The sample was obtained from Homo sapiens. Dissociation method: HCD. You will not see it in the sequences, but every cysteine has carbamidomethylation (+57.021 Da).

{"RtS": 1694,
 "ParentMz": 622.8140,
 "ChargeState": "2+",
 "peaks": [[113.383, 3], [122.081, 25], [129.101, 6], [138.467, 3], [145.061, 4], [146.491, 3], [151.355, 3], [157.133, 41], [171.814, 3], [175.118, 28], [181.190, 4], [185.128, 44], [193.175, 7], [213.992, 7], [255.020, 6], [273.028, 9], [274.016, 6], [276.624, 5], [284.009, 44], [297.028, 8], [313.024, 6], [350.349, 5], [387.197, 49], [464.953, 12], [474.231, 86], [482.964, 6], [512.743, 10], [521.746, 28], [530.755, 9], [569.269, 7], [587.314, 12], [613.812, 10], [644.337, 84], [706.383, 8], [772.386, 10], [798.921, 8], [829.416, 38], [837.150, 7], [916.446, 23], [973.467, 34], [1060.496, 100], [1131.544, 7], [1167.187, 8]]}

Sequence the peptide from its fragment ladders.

A precursor at m/z 622.8140 with charge 2+ means a neutral mass of 1243.613 Da.

y series, read from the C-terminus, beginning at water plus a proton (19.018):
y1 175.118: +156.100 = R
y3 387.197: +212.079 = perhaps D + P (order unknown)
y4 474.231: +87.034 = S
y5 587.314: +113.083 = L/I
y6 644.337: +57.023 = G
y7 772.386: +128.049 = Q
y8 829.416: +57.030 = G
y9 916.446: +87.030 = S
y10 973.467: +57.021 = G
y11 1060.496: +87.029 = S
y12 1131.544: +71.048 = A
Between the last y ion and the whole peptide (MH+): 113.08 = L/I

Combined: LASGSGQGLS(212.079 Da)R. These steps give only the mass of each gap. Any L could be I.

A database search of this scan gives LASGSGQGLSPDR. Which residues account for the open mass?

212.079: PD, 212.080 by calculation
Whole peptide: calculated 1243.616 Da, measured 1243.613.

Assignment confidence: 99%
Identified fragments:
- 145.061: internal SG
- 157.133: a2
- 175.118: y1
- 185.128: b2
- 387.197: y3
- 474.231: y4
- 521.746: y11-H2O^2+
- 530.755: y11^2+
- 587.314: y5
- 613.812: parent-H2O^2+
- 644.337: y6
- 772.386: y7
- 829.416: y8
- 916.446: y9
- 973.467: y10
- 1060.496: y11
- 1131.544: y12